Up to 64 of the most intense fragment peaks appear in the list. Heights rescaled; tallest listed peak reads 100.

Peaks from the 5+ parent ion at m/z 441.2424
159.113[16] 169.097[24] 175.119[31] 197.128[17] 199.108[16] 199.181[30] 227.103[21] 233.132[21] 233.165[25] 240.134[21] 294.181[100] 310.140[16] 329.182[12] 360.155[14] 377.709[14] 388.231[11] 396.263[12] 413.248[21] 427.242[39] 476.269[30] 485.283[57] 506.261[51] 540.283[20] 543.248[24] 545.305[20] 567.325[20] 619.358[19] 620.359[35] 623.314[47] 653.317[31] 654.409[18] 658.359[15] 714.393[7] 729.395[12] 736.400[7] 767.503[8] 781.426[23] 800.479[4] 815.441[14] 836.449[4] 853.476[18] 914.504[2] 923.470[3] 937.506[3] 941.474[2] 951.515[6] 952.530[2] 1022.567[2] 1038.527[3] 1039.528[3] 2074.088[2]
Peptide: KEAEKPAVPETAGIKFPDFK [99%]
PTMs: none
Error: +1.1 ppm
Explained intensity: 36%
Cleavages seen: 9 of 19
Taxon: Mus musculus
Annotated peaks:
- y2, 294.181
- y4, 506.261
- b8++, 427.242
- y8++, 476.269
- y6, 781.426
- b2-H2O, 240.134
- b8, 853.476
- FPD internal, 360.155
- b7++, 377.709
- b3, 329.182
- KPAV internal, 396.263
- b7-H2O, 736.400
- b8-NH3, 836.449
- y17++, 937.506
- y9, 1022.567
- y19, 2074.088

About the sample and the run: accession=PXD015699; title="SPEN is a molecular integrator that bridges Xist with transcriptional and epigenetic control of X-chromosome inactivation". Sample source (organism): Mus musculus. Recorded for this sample: material: nuclear extract; extract: GFP-trap immunoprecipitate. enzyme=trypsin. Fragmentation was carried out by HCD, with Q Exactive HF-X as the instrument.